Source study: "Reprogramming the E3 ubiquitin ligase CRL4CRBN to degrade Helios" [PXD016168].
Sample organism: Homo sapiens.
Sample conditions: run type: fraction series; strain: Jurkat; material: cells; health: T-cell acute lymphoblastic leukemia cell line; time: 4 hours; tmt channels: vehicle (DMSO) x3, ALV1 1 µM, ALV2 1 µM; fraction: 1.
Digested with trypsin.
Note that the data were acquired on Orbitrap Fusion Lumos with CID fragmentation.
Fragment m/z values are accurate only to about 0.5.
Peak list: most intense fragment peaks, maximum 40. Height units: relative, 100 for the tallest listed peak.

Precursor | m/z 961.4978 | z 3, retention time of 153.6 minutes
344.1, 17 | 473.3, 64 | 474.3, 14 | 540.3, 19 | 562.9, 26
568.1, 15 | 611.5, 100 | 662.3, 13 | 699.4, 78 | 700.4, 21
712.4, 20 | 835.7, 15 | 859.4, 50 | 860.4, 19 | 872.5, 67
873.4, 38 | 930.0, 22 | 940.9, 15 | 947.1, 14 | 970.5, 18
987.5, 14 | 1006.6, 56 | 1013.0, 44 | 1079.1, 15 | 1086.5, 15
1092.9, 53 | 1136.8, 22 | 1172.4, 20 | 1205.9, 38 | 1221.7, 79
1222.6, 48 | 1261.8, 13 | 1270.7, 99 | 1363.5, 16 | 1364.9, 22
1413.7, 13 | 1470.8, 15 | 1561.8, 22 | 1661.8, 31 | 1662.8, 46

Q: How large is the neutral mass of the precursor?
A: Subtract 1.00728 from the m/z and multiply the result by 3: 2881.472 Da.

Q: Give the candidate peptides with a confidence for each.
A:
* [TMT6plex]-NPVATC[Carbamidomethyl]PPFSLFTPHQC[Carbamidomethyl]PEPK[TMT6plex]: very strong

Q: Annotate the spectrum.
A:
y8 2+ or b4	611.5
y8	1221.7
y4	699.4
b6	872.5
y2	473.3
b17 2+	1092.9
y5	859.4
y8 isotope	1222.6
b19 2+	1205.9
b6 isotope	873.4
b13	1661.8
y7 2+	562.9
y17 2+	1136.8
y4 isotope	700.4
y18 2+	1172.4
b5	712.4
y5 isotope	860.4
b3	540.3
y6-NH3	970.5
b1	344.1
y16 2+	1086.5
y12 2+	835.7
y6	987.5
y2 isotope	474.3
y9 2+	662.3
b11	1413.7